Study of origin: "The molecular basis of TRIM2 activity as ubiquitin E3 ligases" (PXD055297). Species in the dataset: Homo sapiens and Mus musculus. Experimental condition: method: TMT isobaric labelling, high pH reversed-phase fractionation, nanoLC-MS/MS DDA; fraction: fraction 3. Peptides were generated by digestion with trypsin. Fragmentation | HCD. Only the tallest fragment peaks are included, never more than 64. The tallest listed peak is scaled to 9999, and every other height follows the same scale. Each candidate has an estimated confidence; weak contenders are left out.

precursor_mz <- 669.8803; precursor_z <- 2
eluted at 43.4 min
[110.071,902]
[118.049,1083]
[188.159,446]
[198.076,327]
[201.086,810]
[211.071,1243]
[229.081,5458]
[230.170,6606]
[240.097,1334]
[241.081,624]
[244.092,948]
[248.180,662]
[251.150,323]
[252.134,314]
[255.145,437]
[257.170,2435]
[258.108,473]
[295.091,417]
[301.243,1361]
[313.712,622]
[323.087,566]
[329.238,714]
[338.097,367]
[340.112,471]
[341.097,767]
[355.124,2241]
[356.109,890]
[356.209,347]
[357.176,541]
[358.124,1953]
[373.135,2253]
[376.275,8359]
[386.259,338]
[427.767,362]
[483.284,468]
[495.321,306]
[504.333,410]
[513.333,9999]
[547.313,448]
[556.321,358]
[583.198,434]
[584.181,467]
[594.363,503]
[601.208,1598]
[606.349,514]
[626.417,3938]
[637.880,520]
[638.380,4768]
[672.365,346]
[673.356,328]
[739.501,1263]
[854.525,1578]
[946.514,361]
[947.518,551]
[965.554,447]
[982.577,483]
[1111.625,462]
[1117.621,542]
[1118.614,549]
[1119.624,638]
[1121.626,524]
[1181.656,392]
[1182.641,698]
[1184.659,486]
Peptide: [+229.1629]-VMM[+15.9949]EVQK[+229.1629]
Estimated confidence: 0.55
Runners-up: [+229.1629]-VM[+15.9949]MEVQK[+229.1629] (prob. 0.35)
Fragment annotation, assuming the first: whole tag at 230.170 | a1+ at 301.243 | b1+ at 329.238 | y1+ at 376.275 | y2+ at 504.333 | prec-CH4SO++ at 637.880